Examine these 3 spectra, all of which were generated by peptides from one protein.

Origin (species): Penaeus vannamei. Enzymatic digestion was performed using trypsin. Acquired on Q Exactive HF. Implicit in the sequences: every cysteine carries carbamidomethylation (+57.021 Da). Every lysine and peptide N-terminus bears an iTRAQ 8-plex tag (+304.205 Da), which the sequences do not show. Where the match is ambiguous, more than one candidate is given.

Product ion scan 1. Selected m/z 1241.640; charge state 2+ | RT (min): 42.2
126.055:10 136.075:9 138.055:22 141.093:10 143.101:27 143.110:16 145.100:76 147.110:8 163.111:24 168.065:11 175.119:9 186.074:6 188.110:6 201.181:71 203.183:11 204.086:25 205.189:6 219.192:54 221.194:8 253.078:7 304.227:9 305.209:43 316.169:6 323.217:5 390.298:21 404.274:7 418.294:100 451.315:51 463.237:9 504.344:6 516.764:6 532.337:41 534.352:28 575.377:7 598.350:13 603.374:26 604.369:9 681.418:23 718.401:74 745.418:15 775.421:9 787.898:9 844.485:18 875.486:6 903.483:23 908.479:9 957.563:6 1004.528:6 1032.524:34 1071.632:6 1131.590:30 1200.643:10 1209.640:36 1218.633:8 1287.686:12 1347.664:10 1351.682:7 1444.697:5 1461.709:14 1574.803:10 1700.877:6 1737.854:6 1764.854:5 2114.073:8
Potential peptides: {"INADGQEVSENLYFM(ox)K": 0.99}
Marked peaks:
451.315	y1+
598.350	y2+
745.418	y3+
908.479	y4+
1351.682	y8+
418.294	b1+
532.337	b2+
603.374	b3+
718.401	b4+
775.421	b5+
903.483	b6+
1032.524	b7+
1131.590	b8+
1218.633	b9+
1347.664	b10+
1461.709	b11+
1574.803	b12+
1737.854	b13+
534.352	y2-CH4SO+
681.418	y3-CH4SO+
844.485	y4-CH4SO+
957.563	y5-CH4SO+
1287.686	y8-CH4SO+
1700.877	y12-CH4SO+
390.298	a1+
504.344	a2+
575.377	a3+
875.486	a6+
1004.528	a7+
1209.640	precursor-CH4SO++
136.075	imm. Y
305.209	cleaved tag

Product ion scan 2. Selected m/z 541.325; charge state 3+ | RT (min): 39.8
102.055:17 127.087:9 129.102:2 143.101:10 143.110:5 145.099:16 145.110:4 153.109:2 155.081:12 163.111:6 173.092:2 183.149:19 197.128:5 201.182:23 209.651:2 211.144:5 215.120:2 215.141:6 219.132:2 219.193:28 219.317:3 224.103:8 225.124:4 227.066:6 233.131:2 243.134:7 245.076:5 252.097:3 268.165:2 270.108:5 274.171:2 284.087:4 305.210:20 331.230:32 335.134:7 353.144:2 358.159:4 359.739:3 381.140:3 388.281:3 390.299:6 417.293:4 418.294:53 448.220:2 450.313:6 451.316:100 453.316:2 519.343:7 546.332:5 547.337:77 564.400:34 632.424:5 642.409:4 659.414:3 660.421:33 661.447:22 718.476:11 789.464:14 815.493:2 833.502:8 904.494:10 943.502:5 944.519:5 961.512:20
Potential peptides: {"IELEDGPLK": 0.99}
Marked peaks:
451.316	y1+
564.400	y2+
661.447	y3+
331.230	y3++
718.476	y4+
359.739	y4++
833.502	y5+
418.294	b1+
547.337	b2+
660.421	b3+
789.464	b4+
904.494	b5+
961.512	b6+
815.493	y5-H2O+
642.409	b3-H2O+
943.502	b6-H2O+
390.299	a1+
519.343	a2+
632.424	a3+
127.087	int GP-CO
155.081	int GP
183.149	int PL-CO
211.144	int PL
225.124	int EL-H2O
227.066	int ED-H2O
243.134	int EL
245.076	int ED
268.165	int GPL
270.108	int DGP
358.159	int LED
102.055	imm. E
305.210	cleaved tag

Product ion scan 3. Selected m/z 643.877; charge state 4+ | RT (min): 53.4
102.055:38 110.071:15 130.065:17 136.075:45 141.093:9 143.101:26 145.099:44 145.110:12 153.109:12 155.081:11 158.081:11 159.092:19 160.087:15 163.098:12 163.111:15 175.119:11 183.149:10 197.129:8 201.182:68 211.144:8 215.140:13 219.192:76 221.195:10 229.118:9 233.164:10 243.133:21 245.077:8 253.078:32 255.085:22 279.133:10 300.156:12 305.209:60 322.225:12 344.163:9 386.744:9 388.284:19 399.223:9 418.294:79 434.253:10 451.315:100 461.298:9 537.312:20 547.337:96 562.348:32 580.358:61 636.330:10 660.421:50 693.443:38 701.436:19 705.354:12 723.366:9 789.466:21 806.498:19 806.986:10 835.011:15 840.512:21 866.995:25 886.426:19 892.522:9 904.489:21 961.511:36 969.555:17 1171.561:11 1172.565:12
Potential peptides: {"IELEDGPLKEFLEK": 0.99}
Marked peaks:
451.315	y1+
580.358	y2+
693.443	y3+
840.512	y4+
969.555	y5+
701.436	y6++
806.498	y8++
835.011	y9++
892.522	y10++
418.294	b1+
547.337	b2+
660.421	b3+
789.466	b4+
904.489	b5+
961.511	b6+
866.995	b10++
562.348	y2-H2O+
155.081	int GP
183.149	int PL-CO
211.144	int PL
215.140	int EL-CO
243.133	int EL
245.077	int ED
102.055	imm. E
305.209	cleaved tag

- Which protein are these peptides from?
  Ubiquitin carboxyl-terminal hydrolase (C7M84_021681, A0A3R7LP93).

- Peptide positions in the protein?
  INADGQEVSENLYFMK (30-45), IELEDGPLK (68-76), IELEDGPLKEFLEK (68-81).

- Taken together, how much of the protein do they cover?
  30/188 residues (16%).